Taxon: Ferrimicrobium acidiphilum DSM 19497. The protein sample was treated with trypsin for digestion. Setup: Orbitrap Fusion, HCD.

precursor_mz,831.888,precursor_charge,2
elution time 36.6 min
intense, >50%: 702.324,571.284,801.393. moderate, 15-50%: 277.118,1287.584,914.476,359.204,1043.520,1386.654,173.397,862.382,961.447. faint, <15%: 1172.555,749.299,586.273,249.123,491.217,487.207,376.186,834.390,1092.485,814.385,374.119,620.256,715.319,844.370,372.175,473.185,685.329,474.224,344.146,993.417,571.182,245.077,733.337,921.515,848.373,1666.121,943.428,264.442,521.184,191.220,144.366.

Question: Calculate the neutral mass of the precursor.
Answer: Neutral mass: 1661.761 Da; formula: (m/z − 1.00728) × 2.

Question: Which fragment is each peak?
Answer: 359.204 -> y3+; 571.284 -> y5+; 702.324 -> y6+; 801.393 -> y7+; 914.476 -> y8+; 1043.520 -> y9+; 1172.555 -> y10+; 1287.584 -> y11+; 1386.654 -> y12+; 277.118 -> b2+; 376.186 -> b3+; 491.217 -> b4+; 620.256 -> b5+; 749.299 -> b6+; 862.382 -> b7+; 961.447 -> b8+; 1092.485 -> b9+; 844.370 -> b7-H2O+; 249.123 -> a2+; 834.390 -> a7+; 245.077 -> DE internal; 344.146 -> EVD internal; 372.175 -> EEL internal; 374.119 -> DEE internal; 473.185 -> EVDE internal; 487.207 -> DEEL internal

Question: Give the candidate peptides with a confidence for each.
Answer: FEVDEELVMPDPSR
Conf.: secure, 99%
Runners-up: none found